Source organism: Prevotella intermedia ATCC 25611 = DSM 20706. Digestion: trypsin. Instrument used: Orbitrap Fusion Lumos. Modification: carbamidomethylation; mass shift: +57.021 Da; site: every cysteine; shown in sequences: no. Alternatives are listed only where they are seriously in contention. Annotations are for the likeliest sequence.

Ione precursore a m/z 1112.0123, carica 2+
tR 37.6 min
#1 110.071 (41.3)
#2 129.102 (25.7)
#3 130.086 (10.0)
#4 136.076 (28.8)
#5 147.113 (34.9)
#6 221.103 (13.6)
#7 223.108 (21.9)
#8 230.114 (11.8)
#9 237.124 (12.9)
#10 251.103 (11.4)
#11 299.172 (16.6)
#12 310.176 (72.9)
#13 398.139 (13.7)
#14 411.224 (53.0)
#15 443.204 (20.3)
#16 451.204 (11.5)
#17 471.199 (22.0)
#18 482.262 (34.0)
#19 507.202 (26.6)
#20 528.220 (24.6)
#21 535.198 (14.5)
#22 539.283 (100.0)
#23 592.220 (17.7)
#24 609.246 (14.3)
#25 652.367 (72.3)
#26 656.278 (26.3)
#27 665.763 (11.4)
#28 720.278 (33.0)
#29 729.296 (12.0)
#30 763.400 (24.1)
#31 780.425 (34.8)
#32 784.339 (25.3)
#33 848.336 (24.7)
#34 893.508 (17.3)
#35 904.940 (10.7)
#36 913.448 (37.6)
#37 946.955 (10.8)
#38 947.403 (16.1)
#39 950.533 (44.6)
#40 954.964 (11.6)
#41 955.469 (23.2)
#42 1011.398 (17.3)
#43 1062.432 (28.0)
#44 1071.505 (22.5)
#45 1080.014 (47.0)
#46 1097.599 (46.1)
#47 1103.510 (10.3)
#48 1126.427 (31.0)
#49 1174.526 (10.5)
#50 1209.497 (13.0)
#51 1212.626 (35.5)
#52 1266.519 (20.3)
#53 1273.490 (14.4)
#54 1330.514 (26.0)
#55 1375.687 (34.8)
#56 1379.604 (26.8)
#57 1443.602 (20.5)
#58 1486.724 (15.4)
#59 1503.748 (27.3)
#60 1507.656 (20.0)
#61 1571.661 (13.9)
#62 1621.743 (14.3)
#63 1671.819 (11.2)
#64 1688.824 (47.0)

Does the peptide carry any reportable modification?
Yes. To report: oxidation on M3.

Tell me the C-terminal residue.
K, lysine.

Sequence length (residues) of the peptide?
19 residues in total.

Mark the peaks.
110.07 Imm-H
129.10 y1-H2O
130.09 y1-NH3
136.08 Imm-Y
147.11 y1
223.11 a2
230.11 internal GAT
251.10 b2
299.17 internal GLQ
310.18 y2
398.14 b3
411.22 y3
451.20 internal HGQQ
471.20 b4-CH4SO
482.26 y4
507.20 a4
528.22 b5-CH4SO
535.20 b4
539.28 y5
592.22 b5
652.37 y6
656.28 b6-CH4SO
665.76 b11²⁺
720.28 b6
763.40 y7-NH3
780.43 y7
784.34 b7-CH4SO
848.34 b7
893.51 y8
904.94 y16-NH3²⁺
913.45 y16²⁺
947.40 b8-CH4SO
950.53 y9
1011.40 b8
1062.43 b9-CH4SO
1080.01 parent-CH4SO²⁺
1097.60 y10
1103.51 parent-NH3²⁺
1126.43 b9
1209.50 b10-CH4SO
1212.63 y11
1266.52 b11-CH4SO
1273.49 b10
1330.51 b11
1375.69 y12
1379.60 b12-CH4SO
1443.60 b12
1486.72 y13-NH3
1503.75 y13
1507.66 b13-CH4SO
1571.66 b13
1688.82 y15

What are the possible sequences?
SYM(ox)HGQQYDFGLQLGATYK
Estimated probability: 99%

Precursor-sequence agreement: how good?
The m/z calculates to 1112.0124, so the error is -0.1 ppm.

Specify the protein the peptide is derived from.
Outer membrane protein beta-barrel domain-containing protein (CLI71_05805, A0A2A6EFG0), residues 188 to 206; the same sequence is also encoded elsewhere (other genes: 13).